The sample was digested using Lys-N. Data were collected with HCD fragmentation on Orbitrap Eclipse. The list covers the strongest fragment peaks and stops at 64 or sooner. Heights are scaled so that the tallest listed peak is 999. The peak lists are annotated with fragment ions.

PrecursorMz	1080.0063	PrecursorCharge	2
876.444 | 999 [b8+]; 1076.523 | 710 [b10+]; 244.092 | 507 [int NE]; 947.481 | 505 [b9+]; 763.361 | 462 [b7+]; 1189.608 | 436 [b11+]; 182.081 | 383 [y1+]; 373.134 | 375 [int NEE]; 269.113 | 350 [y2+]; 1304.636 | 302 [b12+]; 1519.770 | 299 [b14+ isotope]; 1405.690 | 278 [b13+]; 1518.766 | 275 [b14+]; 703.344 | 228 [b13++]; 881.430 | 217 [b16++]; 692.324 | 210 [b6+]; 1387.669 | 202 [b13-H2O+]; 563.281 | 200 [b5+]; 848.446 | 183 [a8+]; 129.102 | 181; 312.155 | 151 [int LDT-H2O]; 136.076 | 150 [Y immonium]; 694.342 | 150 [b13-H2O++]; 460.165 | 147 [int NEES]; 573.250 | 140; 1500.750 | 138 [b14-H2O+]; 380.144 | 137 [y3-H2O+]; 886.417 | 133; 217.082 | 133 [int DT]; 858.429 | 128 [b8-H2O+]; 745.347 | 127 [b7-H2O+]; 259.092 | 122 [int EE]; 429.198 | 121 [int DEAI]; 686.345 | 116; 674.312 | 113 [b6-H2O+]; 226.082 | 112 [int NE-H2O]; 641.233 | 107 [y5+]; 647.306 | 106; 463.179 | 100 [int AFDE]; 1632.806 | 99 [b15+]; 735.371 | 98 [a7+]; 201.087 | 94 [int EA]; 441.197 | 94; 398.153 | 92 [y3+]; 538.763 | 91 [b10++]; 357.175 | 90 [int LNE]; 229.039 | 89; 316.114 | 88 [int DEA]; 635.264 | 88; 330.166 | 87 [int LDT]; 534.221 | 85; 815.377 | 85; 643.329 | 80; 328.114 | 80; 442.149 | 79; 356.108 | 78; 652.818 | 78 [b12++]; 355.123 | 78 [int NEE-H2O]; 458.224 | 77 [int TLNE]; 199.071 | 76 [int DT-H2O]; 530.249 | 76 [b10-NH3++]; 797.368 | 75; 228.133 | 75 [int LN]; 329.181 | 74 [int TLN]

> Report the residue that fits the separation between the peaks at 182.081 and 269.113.
That is a gap of 87.032, so it matches serine (S) (residue mass 87.032).

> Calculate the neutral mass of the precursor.
2157.998 Da, obtained as 2 × (m/z − 1.00728).

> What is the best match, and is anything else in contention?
{"KTAFDEAIAELDTLNEESY": "99%"}

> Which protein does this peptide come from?
14-3-3 protein beta/alpha (YWHAB, P31946), residues 195 to 213.

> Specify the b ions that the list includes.
b5, b6, b7, b8, b9, b10, b11, b12, b13, b14, b15 and b16.

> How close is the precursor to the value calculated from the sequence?
The expected m/z is 1080.0050, making the error +1.2 ppm.